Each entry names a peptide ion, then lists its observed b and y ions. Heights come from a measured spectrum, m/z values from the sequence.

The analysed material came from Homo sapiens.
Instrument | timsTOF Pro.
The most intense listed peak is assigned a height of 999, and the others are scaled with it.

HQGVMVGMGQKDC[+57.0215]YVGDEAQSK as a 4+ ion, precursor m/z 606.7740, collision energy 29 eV
266.12	146	b2
323.15	218	b3
326.67	247	b6(2+)
362.20	143	y3
422.21	104	b4
433.24	161	y4
553.26	48	b5
562.28	207	y5
634.80	70	b12(2+)
652.32	187	b6
677.31	146	y6
709.35	117	b7
734.33	999	y7
833.40	104	y8
996.46	33	y9
1079.98	194	y20(2+)

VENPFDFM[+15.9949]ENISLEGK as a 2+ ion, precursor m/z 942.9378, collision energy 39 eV
229.12	498	b2
333.18	999	y3
343.16	446	b3
440.21	330	b4
446.26	299	y4
533.29	378	y5
587.28	235	b5
646.38	482	y6
702.31	350	b6
849.38	199	b7
889.46	143	y8
996.41	187	b8
1036.50	243	y9
1125.46	366	b9
1183.57	40	y10
1298.59	40	y11
1352.58	247	b11

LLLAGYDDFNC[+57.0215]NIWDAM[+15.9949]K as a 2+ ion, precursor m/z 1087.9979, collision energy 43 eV
294.15	721	y2
340.26	726	b3
365.19	318	y3
411.30	421	b4
468.32	367	b5
480.21	999	y4
631.38	246	b6
666.29	726	y5
746.41	412	b7
779.38	403	y6
861.44	179	b8
893.42	358	y7
1008.50	242	b9
1053.45	623	y8
1122.55	296	b10
1167.49	143	y9
1282.58	242	b11
1314.56	269	y10
1429.59	314	y11
1509.70	125	b13
1544.61	255	y12
1695.78	90	b14